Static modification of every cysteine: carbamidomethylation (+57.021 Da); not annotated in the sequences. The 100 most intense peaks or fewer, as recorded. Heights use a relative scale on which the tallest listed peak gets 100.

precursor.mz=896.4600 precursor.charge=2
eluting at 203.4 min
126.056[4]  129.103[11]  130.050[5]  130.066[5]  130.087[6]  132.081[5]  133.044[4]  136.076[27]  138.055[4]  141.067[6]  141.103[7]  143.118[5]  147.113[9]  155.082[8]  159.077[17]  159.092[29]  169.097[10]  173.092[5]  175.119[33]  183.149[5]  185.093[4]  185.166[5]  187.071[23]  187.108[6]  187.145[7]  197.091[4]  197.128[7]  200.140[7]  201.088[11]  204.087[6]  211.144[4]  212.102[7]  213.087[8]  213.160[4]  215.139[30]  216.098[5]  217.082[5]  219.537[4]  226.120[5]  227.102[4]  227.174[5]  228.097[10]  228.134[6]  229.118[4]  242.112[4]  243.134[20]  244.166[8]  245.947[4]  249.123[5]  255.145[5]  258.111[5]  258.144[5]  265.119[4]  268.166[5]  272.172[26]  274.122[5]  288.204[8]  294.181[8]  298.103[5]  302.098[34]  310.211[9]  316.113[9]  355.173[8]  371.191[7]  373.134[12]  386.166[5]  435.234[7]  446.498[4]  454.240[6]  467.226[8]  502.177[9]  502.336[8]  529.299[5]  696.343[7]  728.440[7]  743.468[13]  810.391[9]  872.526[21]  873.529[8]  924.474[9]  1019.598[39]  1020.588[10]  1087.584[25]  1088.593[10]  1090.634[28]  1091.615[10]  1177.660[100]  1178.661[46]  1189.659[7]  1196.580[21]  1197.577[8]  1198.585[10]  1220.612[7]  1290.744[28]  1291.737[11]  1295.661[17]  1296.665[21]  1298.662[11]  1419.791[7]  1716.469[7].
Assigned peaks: 175.119: y1+ +R | 288.204: y2+ +L | 502.336: y4+ +TI | 743.468: y6+ +LQ | 872.526: y7+ +E | 1019.598: y8+ +F | 1090.634: y9+ +A | 1177.660: y10+ +S | 1290.744: y11+ +I | 1419.791: y12+ +E | 187.071: b2+ +GE | 302.098: b3+ +D | 373.134: b4+ +A | 502.177: b5+ +E | 159.077: a2+ | 298.103: EDA-H2O internal | 316.113: EDA internal | 371.191: ELQ internal | 873.529: y7+ isotope | 1178.661: y10+ isotope | 1291.737: y11+ isotope
What it could be:
1. GEDAEISAFELQTILR | 99%
Share of listed intensity explained: 41%; Protein's organism: Homo sapiens; Measured neutral mass: 1790.905 Da; Order not fixed by the main ion series: G1-E2, L11-Q12, T13-I14

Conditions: Organism(s): Homo sapiens. The fragments were produced by HCD.